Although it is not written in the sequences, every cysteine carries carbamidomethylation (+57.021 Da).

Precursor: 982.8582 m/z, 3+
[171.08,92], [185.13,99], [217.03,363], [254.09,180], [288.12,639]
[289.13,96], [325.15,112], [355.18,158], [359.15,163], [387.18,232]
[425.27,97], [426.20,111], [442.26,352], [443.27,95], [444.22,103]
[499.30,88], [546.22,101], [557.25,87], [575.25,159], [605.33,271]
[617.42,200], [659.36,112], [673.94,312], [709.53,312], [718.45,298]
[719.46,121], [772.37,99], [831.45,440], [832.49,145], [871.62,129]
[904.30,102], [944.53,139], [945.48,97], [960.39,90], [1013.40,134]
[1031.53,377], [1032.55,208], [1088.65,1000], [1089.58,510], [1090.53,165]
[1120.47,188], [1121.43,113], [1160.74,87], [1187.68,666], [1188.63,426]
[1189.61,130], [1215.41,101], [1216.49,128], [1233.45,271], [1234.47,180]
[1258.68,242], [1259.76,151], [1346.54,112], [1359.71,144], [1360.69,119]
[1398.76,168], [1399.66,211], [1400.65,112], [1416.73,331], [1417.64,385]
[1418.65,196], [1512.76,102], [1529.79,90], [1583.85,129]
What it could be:
1. SEAVGMSNQTDLLALGTAVGSILLYSTVK(+8.01) (secure, 99%)
Modified residues: a heavy SILAC label on K29; Molecular formula: C122[13C]6H216N30[15N]2O44S; Calculated monoisotopic mass: 2945.5511 Da; Error: +0.6 ppm; Share of listed intensity explained: 89%; Taxon: Homo sapiens; Stretches of unproven order: S1-E2, S7-Q9, T10-D11, V28-K29
Matched peaks: y2 +VK(+8.01) at 254.09; y3 +T at 355.18; y4 +S at 442.26; y5 +Y at 605.33; y6 +L at 718.45; y7 +L at 831.45; y8 +I at 944.53; y9 +S at 1031.53; y10 +G at 1088.65; y11 +V at 1187.68; y12 +A at 1258.68; y13 +T at 1359.71; y14 +G at 1416.73; y15 +L at 1529.79; b2 +SE at 217.03; b3 +A at 288.12; b4 +V at 387.18; b5 +G at 444.22; b6 +M at 575.25; b9 +SNQ at 904.30; b11 +TD at 1120.47; b12 +L at 1233.45; b12++ at 617.42; b13 +L at 1346.54; b13++ at 673.94; b14 +A at 1417.64; b14++ at 709.53; y4-NH3 at 425.27; y14-H2O at 1398.76; y16-NH3 at 1583.85; b5-H2O at 426.20; b6-H2O at 557.25; b12-H2O at 1215.41; b12-NH3 at 1216.49; b14-H2O at 1399.66; b18-H2O++ at 871.62; a4 at 359.15; y4 isotope at 443.27; y6 isotope at 719.46; y7 isotope at 832.49; y8 isotope at 945.48; y9 isotope at 1032.55; y10 isotope at 1089.58; b11 isotope at 1121.43; y11 isotope at 1188.63; b12 isotope at 1234.47; y12 isotope at 1259.76; y13 isotope at 1360.69; b14-H2O isotope at 1400.65; b14 isotope at 1418.65

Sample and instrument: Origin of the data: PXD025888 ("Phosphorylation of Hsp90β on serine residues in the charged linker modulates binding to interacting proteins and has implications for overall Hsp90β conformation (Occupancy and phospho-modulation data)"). In terms of species, the sample is from Homo sapiens. Spectra from Orbitrap Fusion. The fragment scans are low resolution (about ±0.5 m/z).